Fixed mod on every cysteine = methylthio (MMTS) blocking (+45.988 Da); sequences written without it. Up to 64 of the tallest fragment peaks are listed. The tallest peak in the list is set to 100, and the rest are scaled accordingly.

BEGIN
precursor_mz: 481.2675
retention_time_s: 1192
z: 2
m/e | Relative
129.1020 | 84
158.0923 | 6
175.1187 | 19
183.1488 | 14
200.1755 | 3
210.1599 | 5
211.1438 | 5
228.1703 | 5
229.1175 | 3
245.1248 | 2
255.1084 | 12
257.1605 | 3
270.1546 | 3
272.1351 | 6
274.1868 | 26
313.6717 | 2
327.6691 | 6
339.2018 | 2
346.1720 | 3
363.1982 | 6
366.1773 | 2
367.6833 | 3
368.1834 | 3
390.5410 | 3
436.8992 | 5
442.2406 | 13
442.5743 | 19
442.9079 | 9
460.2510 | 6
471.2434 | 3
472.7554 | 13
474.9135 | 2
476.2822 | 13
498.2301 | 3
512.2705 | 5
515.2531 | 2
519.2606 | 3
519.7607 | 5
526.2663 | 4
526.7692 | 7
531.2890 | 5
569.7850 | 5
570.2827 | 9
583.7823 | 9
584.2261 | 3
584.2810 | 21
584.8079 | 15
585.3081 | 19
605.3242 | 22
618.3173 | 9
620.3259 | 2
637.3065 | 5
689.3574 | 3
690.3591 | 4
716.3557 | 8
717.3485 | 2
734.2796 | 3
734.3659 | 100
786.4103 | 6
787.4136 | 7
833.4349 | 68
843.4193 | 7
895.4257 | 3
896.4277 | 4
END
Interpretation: KVEELTSR
Conf.: 99%
Lower-ranked matches: n/a
PTMs: none | Chemical formula: C40H72N12O15 | Calculated monoisotopic mass: 960.5240 Da | Cleavages seen: 6 of 7
Annotated peaks:
- 158.09: y1-NH3
- 175.12: y1
- 200.18: a2
- 210.16: b2-H2O
- 211.14: b2-NH3
- 228.17: b2
- 229.12: internal-VE
- 245.12: y2-NH3
- 339.20: b3-H2O
- 346.17: y3-NH3
- 363.20: y3
- 367.68: y6²⁺
- 471.24: internal-VEEL
- 472.76: parent-NH3²⁺
- 476.28: y4
- 605.32: y5
- 716.36: y6-H2O
- 734.37: y6
- 787.41: b7
- 833.43: y7
Probable second peptide in the scan: DRPERPASAGEVR (3+), giving b2 272.14, y2 274.19, y4 460.25, b4 498.23, y5 531.29, y6 618.32, y7 689.36, y8 786.41

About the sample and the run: The sample under study is from Marchantia polymorpha. Proteins were subjected to digestion with trypsin. These are HCD spectra acquired on Orbitrap Exploris 480.